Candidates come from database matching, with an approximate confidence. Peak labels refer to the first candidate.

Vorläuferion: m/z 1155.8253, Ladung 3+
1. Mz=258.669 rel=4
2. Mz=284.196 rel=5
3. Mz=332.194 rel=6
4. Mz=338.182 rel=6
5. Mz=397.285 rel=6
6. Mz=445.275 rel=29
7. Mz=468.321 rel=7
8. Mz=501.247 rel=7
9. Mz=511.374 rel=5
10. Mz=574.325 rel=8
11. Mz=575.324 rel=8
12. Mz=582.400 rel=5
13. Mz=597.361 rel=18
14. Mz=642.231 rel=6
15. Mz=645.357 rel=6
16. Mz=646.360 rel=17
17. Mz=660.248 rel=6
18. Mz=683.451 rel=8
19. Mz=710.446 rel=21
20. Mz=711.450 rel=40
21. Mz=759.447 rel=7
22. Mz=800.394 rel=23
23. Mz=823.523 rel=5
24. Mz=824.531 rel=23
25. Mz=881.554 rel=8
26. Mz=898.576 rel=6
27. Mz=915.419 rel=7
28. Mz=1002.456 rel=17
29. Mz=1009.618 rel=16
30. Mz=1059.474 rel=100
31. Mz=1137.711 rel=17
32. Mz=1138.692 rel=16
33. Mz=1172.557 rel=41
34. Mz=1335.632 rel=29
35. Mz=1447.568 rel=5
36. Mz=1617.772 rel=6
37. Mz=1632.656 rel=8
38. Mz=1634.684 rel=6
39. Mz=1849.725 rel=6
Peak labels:
| m/z | ion |
|---|---|
| 338.18 | y2+ +YR |
| 501.25 | y3+ +Y |
| 800.39 | y6+ +GEL |
| 915.42 | y7+ +D |
| 1002.46 | y8+ +S |
| 1059.47 | y9+ +G |
| 1172.56 | y10+ +L |
| 1335.63 | y11+ +Y |
| 1617.77 | y14+ +GPQ |
| 660.25 | b7+ |
| 1632.66 | b14+ |
| 642.23 | b7-H2O+ |
Proposed sequence: DTDGDGVIDEHEYWTDGPQYLGSDGELYYR (0.90)
Mods: none; Molecular formula: C152H209N37O57; Monoisotopic mass: 3464.4593 Da; Bond coverage: 11 of 29; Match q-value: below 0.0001; Order not shown by the fragments: D1-V7, I8-W14, T15-D16, G17-Q19, G25-L27, Y29-R30

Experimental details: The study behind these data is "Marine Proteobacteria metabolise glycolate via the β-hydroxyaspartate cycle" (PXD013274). Organism(s): Paracoccus denitrificans PD1222. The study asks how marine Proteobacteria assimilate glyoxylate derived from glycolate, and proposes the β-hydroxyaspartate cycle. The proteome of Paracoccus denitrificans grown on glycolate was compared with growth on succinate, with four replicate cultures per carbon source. Cleaved with trypsin. The mass spectrometer used for acquisition was Q Exactive.